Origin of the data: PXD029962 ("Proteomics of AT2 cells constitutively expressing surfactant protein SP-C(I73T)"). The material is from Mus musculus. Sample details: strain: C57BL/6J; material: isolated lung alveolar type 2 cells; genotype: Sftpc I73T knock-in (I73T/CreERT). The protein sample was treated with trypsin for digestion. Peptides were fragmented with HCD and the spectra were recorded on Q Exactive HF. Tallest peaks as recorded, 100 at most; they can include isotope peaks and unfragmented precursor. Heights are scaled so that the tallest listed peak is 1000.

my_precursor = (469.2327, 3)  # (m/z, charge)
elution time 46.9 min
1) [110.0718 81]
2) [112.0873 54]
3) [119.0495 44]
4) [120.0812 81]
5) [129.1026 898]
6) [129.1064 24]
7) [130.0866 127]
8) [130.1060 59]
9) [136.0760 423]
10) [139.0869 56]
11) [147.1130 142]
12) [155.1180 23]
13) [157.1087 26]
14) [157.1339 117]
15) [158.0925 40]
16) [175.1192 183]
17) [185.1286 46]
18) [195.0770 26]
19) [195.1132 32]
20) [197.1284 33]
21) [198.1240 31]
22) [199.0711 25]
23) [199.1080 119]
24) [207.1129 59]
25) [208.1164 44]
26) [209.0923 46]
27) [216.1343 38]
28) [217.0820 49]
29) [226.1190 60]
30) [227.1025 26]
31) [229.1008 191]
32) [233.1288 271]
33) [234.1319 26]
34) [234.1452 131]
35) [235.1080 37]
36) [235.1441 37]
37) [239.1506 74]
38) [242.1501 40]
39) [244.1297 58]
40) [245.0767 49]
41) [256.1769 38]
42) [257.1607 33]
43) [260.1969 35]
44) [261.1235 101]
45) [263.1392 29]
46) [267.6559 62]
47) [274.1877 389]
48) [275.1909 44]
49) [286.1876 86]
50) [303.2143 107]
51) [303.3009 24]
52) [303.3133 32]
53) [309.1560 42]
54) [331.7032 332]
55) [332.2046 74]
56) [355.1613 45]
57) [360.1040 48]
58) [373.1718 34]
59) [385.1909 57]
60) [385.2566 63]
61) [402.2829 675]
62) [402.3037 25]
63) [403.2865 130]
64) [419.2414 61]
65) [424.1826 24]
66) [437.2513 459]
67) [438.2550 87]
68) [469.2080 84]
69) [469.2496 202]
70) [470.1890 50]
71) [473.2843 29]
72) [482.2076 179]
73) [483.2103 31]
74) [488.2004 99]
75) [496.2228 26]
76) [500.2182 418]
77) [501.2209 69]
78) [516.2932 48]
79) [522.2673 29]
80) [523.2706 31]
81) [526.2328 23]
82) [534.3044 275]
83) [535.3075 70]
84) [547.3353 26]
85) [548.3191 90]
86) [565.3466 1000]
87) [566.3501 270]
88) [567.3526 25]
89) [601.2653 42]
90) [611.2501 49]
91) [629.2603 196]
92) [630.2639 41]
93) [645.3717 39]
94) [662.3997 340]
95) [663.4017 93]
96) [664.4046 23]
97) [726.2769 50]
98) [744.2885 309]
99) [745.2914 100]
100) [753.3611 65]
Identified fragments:
147.1130,y(1)
303.2143,y(2)
402.2829,y(3)
565.3466,y(4)
662.3997,y(5)
331.7032,y(5)²⁺
385.1909,b(3)
500.2182,b(4)
629.2603,b(5)
744.2885,b(6)
129.1026,y(1)-H2O
130.0866,y(1)-NH3
286.1876,y(2)-NH3
385.2566,y(3)-NH3
547.3353,y(4)-H2O
548.3191,y(4)-NH3
645.3717,y(5)-NH3
482.2076,b(4)-H2O
611.2501,b(5)-H2O
726.2769,b(6)-H2O
229.1008,a(2)
601.2653,a(5)
216.1343,internal-KD-CO
217.0820,internal-DE-CO
233.1288,internal-PY-CO
235.1441,internal-YV-CO
244.1297,internal-KD
245.0767,internal-DE
256.1769,internal-VR
261.1235,internal-PY
263.1392,internal-YV
355.1613,internal-KDE-H2O
360.1040,internal-DED
373.1718,internal-KDE
419.2414,internal-YVR
488.2004,internal-KDED
516.2932,internal-PYVR
112.0873,imm(R-NH3)
136.0760,imm(Y)
130.1060,y(1)-H2O+i
234.1319,internal-PY-CO+i
332.2046,y(5)²⁺+i
403.2865,y(3)+i
483.2103,b(4)-H2O+i
501.2209,b(4)+i
566.3501,y(4)+i
567.3526,y(4)+2i
630.2639,b(5)+i
663.4017,y(5)+i
664.4046,y(5)+2i
745.2914,b(6)+i
Candidates, best first:
* C[+39.9949]LKDEDPYVRK - moderate